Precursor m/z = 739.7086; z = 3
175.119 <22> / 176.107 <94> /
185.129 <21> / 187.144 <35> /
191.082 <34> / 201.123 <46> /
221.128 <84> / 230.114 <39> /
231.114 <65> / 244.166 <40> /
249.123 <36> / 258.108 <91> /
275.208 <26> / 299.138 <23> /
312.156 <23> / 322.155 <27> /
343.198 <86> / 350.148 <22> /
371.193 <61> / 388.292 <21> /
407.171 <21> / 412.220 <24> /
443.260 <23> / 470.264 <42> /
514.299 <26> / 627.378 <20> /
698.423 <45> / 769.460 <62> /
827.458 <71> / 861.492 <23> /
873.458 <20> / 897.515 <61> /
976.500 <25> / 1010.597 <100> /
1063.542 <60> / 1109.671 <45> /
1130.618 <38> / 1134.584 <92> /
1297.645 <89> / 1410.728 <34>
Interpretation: FTESLSAALYASDMQDVLKK
How sure: very likely
Mods: none | Calculated mass: 2216.1035 Da | Error: +0.2 ppm | Explained intensity: 36% | Cleavages seen: 8 of 19 | Residues whose order the peaks leave open: F1-T2, E3-A8, S12-D13, M14-V17
Identified fragments:
175.119 <22> = ? / 176.107 <94> = ? /
185.129 <21> = ? / 187.144 <35> = ? /
191.082 <34> = ? / 201.123 <46> = ? /
221.128 <84> = a2 / 230.114 <39> = int(SAA) /
231.114 <65> = b2-H2O / 244.166 <40> = ? /
249.123 <36> = b2 / 258.108 <91> = ? /
275.208 <26> = y2 / 299.138 <23> = ? /
312.156 <23> = ? / 322.155 <27> = ? /
343.198 <86> = int(LSAA) / 350.148 <22> = ? /
371.193 <61> = ? / 388.292 <21> = y3 /
407.171 <21> = ? / 412.220 <24> = ? /
443.260 <23> = ? / 470.264 <42> = ? /
514.299 <26> = ? / 627.378 <20> = ? /
698.423 <45> = ? / 769.460 <62> = ? /
827.458 <71> = ? / 861.492 <23> = y7 /
873.458 <20> = ? / 897.515 <61> = ? /
976.500 <25> = ? / 1010.597 <100> = ? /
1063.542 <60> = y9 / 1109.671 <45> = ? /
1130.618 <38> = ? / 1134.584 <92> = y10 /
1297.645 <89> = y11 / 1410.728 <34> = y12
Further peaks fit a co-eluting peptide: AADIVLQAAIAAGAPK, charge 2, m/z 740.43; its peaks: y2 244.166, b3 258.108, b4 371.193, y5 443.260, b5 470.264, y6 514.299, y7 627.378, y8 698.423, y9 769.460, y10 897.515, y11 1010.597, y12 1109.671

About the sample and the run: enzyme=trypsin. These spectra were measured on Q Exactive.